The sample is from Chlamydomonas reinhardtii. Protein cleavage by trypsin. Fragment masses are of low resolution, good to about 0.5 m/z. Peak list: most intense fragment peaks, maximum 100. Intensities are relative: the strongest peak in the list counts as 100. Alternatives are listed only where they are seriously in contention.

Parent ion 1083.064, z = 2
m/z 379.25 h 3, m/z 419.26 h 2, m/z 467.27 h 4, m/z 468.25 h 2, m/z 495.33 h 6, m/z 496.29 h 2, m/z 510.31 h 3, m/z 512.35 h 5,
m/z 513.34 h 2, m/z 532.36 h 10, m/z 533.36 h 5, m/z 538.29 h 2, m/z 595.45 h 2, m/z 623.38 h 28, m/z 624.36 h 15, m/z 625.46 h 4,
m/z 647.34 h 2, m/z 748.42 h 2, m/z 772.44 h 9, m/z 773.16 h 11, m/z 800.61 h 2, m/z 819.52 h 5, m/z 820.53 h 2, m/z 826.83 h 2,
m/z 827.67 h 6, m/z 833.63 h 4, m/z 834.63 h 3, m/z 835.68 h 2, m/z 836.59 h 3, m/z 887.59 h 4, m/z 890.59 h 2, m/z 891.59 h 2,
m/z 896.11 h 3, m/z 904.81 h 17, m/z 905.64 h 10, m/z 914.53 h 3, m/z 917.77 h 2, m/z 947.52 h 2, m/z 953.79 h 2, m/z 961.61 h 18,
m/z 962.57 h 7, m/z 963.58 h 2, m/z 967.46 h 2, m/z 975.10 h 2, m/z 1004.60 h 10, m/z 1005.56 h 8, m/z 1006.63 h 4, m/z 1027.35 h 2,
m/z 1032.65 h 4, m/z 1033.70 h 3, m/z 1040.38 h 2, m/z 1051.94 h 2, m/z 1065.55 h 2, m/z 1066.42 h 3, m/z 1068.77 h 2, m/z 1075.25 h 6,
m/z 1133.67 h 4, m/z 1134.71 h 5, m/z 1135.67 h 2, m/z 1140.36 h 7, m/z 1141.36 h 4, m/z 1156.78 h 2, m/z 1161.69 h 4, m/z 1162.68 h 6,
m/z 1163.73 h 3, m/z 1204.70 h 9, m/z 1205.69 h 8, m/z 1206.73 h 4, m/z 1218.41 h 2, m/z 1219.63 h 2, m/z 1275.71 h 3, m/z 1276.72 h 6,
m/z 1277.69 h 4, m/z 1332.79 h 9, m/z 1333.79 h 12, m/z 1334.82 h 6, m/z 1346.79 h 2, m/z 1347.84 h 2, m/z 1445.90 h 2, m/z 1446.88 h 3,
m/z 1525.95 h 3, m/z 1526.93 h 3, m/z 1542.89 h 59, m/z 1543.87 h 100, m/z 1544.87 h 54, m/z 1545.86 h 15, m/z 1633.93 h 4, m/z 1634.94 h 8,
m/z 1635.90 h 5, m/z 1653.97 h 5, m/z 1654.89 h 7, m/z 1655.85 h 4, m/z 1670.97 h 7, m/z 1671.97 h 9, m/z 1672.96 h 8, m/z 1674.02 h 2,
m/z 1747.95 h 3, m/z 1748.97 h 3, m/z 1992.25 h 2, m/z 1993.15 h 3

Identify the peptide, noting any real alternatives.
IMLHQPLGAAEGQATDIMIR, confident

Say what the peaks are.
{"419.26": "y3", "532.36": "y4", "748.42": "y6", "819.52": "y7", "947.52": "y8", "1004.60": "y9", "1204.70": "y11", "1275.71": "y12", "1332.79": "y13", "1542.89": "y15", "1670.97": "y16", "904.81": "y17++", "495.33": "b4", "623.38": "b5", "833.63": "b7", "890.59": "b8", "961.61": "b9", "1032.65": "b10", "1161.69": "b11", "1346.79": "b13", "1633.93": "b16", "1653.97": "y16-NH3", "467.27": "a4", "496.29": "b4 isotope", "624.36": "b5 isotope", "820.53": "y7 isotope", "891.59": "b8 isotope", "962.57": "b9 isotope", "1205.69": "y11 isotope", "1671.97": "y16 isotope"}

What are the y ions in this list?
y3, y4, y6, y7, y8, y9, y11, y12, y13, y15, y16 and y17.

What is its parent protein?
ATP-dependent Clp protease proteolytic subunit (CHLRE_12g521450v5, A0A2K3D435), residues 104 to 123.